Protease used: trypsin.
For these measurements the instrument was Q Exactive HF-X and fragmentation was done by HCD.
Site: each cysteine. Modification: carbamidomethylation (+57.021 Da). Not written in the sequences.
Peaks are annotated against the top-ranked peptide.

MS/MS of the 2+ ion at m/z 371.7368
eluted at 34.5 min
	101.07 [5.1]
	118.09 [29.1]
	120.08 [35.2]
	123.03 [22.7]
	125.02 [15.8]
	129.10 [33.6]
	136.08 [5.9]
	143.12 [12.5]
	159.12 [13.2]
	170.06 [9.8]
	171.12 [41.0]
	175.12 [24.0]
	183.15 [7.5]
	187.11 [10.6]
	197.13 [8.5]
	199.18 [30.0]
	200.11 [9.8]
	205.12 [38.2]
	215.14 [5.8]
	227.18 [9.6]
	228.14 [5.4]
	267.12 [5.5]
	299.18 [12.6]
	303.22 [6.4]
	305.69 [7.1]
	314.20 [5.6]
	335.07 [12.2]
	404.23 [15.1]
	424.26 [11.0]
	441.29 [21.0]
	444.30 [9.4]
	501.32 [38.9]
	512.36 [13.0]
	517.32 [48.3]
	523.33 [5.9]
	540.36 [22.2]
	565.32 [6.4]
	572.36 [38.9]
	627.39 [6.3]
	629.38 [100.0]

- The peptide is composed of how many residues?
  Its length is 8 residues.

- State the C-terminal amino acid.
  Arginine [R].

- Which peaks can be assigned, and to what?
  m/z 175.12: y1 +R
m/z 444.30: y4 +GLV
m/z 501.32: y5 +G
m/z 572.36: y6 +A
m/z 629.38: y7 +G
m/z 171.12: b2 +LG
m/z 299.18: b4 +AG
m/z 143.12: a2
m/z 228.14: int. GGL

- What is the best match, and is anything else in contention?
  * LGAGGLVR, 99%

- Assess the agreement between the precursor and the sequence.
  Using the theoretical m/z of 371.7321, one obtains an error of +12.5 ppm.

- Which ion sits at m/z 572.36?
  m/z: 572.36 | Ion: y6 | Description: the last 6 residues (AGGLVR), charge 1+